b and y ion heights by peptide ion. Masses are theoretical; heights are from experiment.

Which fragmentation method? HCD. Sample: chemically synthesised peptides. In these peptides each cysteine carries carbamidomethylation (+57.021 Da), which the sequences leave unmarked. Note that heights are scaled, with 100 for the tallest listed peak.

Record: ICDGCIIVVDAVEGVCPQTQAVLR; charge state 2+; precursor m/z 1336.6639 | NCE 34
175.119 100 = y1
274.122 41 = b2
288.203 33 = y2
446.170 48 = b4
606.201 33 = b5
719.285 59 = b6
912.526 61 = y8
1072.557 86 = y9
1228.647 79 = y11
1357.689 83 = y12
1527.795 75 = y14
1642.822 80 = y15
1741.890 27 = y16
1840.959 33 = y17

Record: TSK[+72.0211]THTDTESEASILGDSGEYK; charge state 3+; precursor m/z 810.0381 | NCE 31
147.113 9 = y1
189.087 8 = b2
310.176 24 = y2
364.682 1 = b6 2+
434.706 2 = y8 2+
439.219 4 = y3
472.720 2 = b8 2+
490.251 1 = b4
491.248 2 = y9 2+
496.240 6 = y4
537.241 6 = b9 2+
570.283 1 = y11 2+
580.757 9 = b10 2+
583.272 27 = y5
627.310 3 = b5
645.278 17 = b11 2+
680.797 7 = b12 2+
698.299 16 = y6
724.313 7 = b13 2+
728.357 6 = b6
755.321 100 = y7
780.855 1 = b14 2+
793.365 5 = y15 2+
837.397 1 = b15 2+
843.384 6 = b7
865.908 1 = b16 2+
868.405 78 = y8
901.402 1 = y17 2+
923.421 1 = b17 2+
944.432 6 = b8
981.489 12 = y9
995.448 1 = b19 2+
1059.969 1 = b20 2+
1068.521 17 = y10
1073.475 16 = b9
1120.514 1 = y20 2+
1139.558 4 = y11
1160.507 7 = b10
1268.600 2 = y12
1289.549 5 = b11
1355.633 1 = y13
1360.586 4 = b12
1447.618 5 = b13
1484.675 1 = y14
1560.702 1 = b14

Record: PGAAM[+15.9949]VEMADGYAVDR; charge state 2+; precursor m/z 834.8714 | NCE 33
175.119 100 = y1
226.119 64 = b3
290.146 20 = y2
297.156 53 = b4
672.302 19 = b7
680.336 54 = y6
866.400 38 = y8
997.441 32 = y9
1126.483 64 = y10
1225.552 55 = y11